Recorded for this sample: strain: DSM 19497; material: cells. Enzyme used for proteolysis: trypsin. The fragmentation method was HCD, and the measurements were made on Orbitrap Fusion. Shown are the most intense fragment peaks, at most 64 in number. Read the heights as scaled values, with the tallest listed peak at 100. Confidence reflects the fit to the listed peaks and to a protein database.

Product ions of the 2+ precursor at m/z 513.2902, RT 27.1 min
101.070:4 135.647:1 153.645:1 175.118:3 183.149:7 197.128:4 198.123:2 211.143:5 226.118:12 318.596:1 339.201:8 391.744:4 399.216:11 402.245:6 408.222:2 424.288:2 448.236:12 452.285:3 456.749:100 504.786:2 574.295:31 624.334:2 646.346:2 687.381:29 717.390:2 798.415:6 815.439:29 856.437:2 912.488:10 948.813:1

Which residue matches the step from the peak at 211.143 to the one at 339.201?
That is a gap of 128.058, so it matches glutamine (Q) (residue mass 128.059).

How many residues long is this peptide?
Peptide length = 9 residues.

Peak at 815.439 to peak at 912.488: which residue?
Between the peaks lies a gap of 97.049, matching proline (P), for which the residue mass is 97.053.

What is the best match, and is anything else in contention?
* LPQIGDNIR (0.99)

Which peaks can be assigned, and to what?
175.118 -> y1+, 402.245 -> y3+, 574.295 -> y5+, 687.381 -> y6+, 815.439 -> y7+, 408.222 -> y7++, 912.488 -> y8+, 456.749 -> y8++, 211.143 -> b2+, 339.201 -> b3+, 452.285 -> b4+, 624.334 -> b6+, 798.415 -> y7-NH3+, 399.216 -> y7-H2O++, 448.236 -> y8-NH3++, 183.149 -> a2+, 424.288 -> a4+, 198.123 -> internal PQ-CO, 226.118 -> internal PQ, 101.070 -> Imm-Q

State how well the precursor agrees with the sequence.
The computed m/z is 513.2905; the error is therefore -0.7 ppm.

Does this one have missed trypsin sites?
Missed cleavages: none.